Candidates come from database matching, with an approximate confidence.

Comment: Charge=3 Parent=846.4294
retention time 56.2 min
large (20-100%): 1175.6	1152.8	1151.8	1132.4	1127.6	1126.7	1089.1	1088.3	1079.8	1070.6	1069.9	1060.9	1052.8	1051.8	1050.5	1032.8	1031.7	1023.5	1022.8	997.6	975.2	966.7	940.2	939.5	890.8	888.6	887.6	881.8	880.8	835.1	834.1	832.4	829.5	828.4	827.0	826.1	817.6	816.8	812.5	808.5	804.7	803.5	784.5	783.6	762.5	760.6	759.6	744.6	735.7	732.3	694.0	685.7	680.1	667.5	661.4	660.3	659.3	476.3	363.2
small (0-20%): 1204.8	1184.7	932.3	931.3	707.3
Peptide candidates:
* VADIGENKGNTSEATYQVAILSEK - probable
Chemical formula: C108H177N29O41 | Calculated mass: 2536.2657 Da | Precursor mass error: +0.3 ppm | Matched intensity: 39% | Bonds covered: 10 of 23 | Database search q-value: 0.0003 | Observed mass: 2536.266 Da | Order not fixed by the main ion series: V1-D3, G5-A14, S22-K24
Fragment matches:
m/z 363.2: y3
m/z 476.3: y4
m/z 660.3: y6
m/z 661.4: y6 M+1
m/z 667.5: y12-H2O++
m/z 694.0: b14++
m/z 744.6: b15++
m/z 759.6: y7
m/z 760.6: y7 M+1
m/z 826.1: b16++
m/z 887.6: y8
m/z 888.6: y8 M+1
m/z 939.5: b18++
m/z 975.2: b19++
m/z 1031.7: b20++
m/z 1050.5: y9
m/z 1069.9: y20++
m/z 1088.3: b21++
m/z 1126.7: y21++
m/z 1151.8: y10
m/z 1152.8: y10 M+1
m/z 1204.8: y11-H2O

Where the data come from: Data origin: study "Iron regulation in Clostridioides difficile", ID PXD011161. The origin of the sample is Clostridioides difficile 050-P50-2011. Cells lysed by sonication in urea/thiourea/CHAPS buffer, acetone precipitation, SDS-PAGE with lanes cut into 10 slices, in-gel trypsin digestion; nanoLC (self-packed C18, 80 min acetic acid/acetonitrile gradient) on an Orbitrap Elite. Experimental condition: material: cells (cytoplasmic proteome); genotype: wild type; treatment: high iron; dose: 15 µM iron; time: exponential growth phase; medium: Clostridium difficile minimal medium (CDMM). Digestion was done with trypsin. How were the spectra acquired? On LTQ Orbitrap Elite, using CID. Expect fragment mass errors of up to 0.5 m/z.